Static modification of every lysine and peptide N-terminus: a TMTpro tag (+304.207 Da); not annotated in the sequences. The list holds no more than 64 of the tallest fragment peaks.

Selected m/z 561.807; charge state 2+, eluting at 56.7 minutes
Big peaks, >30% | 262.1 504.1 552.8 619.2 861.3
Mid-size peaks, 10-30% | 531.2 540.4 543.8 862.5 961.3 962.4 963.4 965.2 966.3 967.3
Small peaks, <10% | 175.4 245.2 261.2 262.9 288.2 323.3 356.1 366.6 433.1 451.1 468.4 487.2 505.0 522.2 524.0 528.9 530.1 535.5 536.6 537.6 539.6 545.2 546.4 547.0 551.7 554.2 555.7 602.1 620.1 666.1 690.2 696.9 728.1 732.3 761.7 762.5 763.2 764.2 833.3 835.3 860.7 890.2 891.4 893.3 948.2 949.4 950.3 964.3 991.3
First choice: QADIESR, 95%
Modifications: only the fixed ones | Explained intensity: 59% | Backbone bonds with an ion: 5 of 6 | Protein match: KAT8 regulatory NSL complex subunit 1 (KANSL1, Q7Z3B3) | Order not shown by the fragments: A2-D3
Peak identities: 262.1 y2, 433.1 b1, 504.1 y4, 505.0 y4 iso1, 552.8 precursor-H2O 2+, 619.2 y5 or b3, 690.2 y6, 732.3 b4, 833.3 a5, 861.3 b5, 862.5 b5 iso1, 948.2 b6, 949.4 b6 iso1

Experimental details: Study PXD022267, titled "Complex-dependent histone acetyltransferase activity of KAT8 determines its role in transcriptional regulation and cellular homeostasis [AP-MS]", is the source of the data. Organism: Homo sapiens. The sample: strain: THP-1; material: cells, anti-FLAG immunoprecipitate; treatment: anti-FLAG pull-down; mixed bait: parental, FLAG-KANSL2, FLAG-KANSL3, FLAG-KAT8. The enzyme used for digestion was trypsin. The peptide ions were fragmented by CID; the mass spectrometer was Orbitrap Fusion Lumos. The fragment scans are low resolution (about ±0.5 m/z).